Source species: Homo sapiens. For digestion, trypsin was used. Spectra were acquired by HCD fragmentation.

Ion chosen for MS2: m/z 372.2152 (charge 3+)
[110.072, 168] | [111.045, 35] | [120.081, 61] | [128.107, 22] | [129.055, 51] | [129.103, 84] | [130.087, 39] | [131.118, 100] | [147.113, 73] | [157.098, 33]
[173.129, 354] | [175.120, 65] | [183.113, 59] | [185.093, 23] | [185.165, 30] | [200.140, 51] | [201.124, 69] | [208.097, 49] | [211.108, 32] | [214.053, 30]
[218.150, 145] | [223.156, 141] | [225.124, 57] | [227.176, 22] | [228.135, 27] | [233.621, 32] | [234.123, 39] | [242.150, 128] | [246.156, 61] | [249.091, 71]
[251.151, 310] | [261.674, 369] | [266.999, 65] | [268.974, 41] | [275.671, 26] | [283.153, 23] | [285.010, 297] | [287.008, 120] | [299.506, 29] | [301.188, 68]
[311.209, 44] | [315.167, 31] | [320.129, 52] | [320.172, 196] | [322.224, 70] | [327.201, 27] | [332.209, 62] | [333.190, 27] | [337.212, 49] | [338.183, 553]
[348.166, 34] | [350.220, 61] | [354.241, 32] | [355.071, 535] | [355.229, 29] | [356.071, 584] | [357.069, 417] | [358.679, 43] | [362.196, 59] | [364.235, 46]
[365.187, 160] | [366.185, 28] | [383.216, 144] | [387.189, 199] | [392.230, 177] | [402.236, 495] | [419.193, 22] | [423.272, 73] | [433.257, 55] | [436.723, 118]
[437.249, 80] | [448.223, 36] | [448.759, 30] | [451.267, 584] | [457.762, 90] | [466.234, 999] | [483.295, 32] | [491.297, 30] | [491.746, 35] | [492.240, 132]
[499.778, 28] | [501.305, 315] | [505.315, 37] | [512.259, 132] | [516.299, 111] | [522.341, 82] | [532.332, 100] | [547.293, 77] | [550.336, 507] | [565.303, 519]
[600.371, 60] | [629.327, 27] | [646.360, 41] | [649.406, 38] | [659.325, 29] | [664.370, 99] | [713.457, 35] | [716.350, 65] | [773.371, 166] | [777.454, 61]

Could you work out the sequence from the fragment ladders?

Precursor m/z = 372.2152, charge = 3+, neutral mass = 1113.624 Da.

y-ion ladder, read starting at the C-terminus, from H2O plus a proton (19.018):
y1 147.113: +128.095 = K
y2 218.150: +71.037 = A
y3 365.187: +147.037 = M(+15.99)
y4 466.234: +101.047 = T
y5 565.303: +99.069 = V
y6 664.370: +99.067 = V
y7 777.454: +113.084 = L/I
How far from the last y ion to MH+? 337.18 = a gap of unknown composition

Start at 1.007 (a proton) and follow the b series from the N-terminus:
b2 201.124: +200.117 = a gap that could be L/I + S, or T + V
b3 338.183: +137.059 = H
b4 451.267: +113.084 = L/I
b5 550.336: +99.069 = V
b6 649.406: +99.070 = V

Sequence with mass gaps: {200.117}HLVVTM(+15.99)AK. L stands for leucine or isoleucine, which have the same mass.

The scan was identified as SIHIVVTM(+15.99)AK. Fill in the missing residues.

- SI: calculated 200.116, observed 200.117
Its calculated mass is 1113.622 Da, and the precursor gives 1113.624.

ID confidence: 0.99
Fragment assignments: y1 (147.113); y2 (218.150); y3 (365.187); y4 (466.234); y4²⁺ (233.621); y5 (565.303); y5²⁺ (283.153); y6 (664.370); y7 (777.454); y8²⁺ (457.762); b2 (201.124); b3 (338.183); b4 (451.267); b5 (550.336); b5²⁺ (275.671); b6 (649.406); y1-H2O (129.103); y1-NH3 (130.087); y2-H2O (200.140); y3-CH4SO (301.188); y4-CH4SO (402.236); y4-H2O (448.223); y5-CH4SO (501.305); y5-H2O (547.293); y6-CH4SO (600.371); y6-H2O (646.360); y7-CH4SO (713.457); y8-H2O²⁺ (448.759); b2-H2O (183.113); b3-H2O (320.172); b4-H2O (433.257); a2 (173.129); a4 (423.272); a5 (522.341); IH-CO internal (223.156); TM(+15.99) internal (249.091); IH internal (251.151); TM(+15.99)A internal (320.129); HIV internal (350.220); IHI internal (364.235); imm H (110.072)